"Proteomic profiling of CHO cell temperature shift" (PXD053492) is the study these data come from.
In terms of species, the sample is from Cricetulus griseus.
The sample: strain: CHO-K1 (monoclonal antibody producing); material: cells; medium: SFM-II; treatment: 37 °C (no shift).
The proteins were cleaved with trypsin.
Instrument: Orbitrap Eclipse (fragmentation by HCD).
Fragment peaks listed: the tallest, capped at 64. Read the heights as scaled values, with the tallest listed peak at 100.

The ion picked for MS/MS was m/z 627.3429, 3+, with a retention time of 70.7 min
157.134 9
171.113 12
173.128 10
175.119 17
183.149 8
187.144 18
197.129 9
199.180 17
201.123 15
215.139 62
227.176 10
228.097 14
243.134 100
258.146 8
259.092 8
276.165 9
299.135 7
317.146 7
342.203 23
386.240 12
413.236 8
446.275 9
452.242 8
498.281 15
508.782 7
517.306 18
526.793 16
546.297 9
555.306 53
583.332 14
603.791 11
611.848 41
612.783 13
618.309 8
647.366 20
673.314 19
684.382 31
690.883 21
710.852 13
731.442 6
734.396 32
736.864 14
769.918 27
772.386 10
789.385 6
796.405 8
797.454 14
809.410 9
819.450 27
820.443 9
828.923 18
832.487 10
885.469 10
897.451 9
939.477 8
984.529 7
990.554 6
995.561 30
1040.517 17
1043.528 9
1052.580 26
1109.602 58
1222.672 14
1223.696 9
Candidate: LEVASSALGGPTLTHAVTR (confident)
Error: -5.0 ppm; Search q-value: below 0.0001; Residues whose order the peaks leave open: L1-E2, P11-T12, A16-V17
Assignments:
175.119,y1+ +R
276.165,y2+ +T
446.275,y4+ +AV
583.332,y5+ +H
684.382,y6+ +T
797.454,y7+ +L
995.561,y9+ +PT
498.281,y9++
1052.580,y10+ +G
526.793,y10++
1109.602,y11+ +G
555.306,y11++
1222.672,y12+ +L
611.848,y12++
647.366,y13++ +A
690.883,y14++ +S
734.396,y15++ +S
769.918,y16++ +A
819.450,y17++ +V
243.134,b2+ +LE
342.203,b3+ +V
413.236,b4+ +A
885.469,b10+
546.297,y11-H2O++
215.139,a2+
171.113,internal VA
173.128,internal VT-CO
201.123,internal VT
258.146,internal VAS
317.146,internal ASSA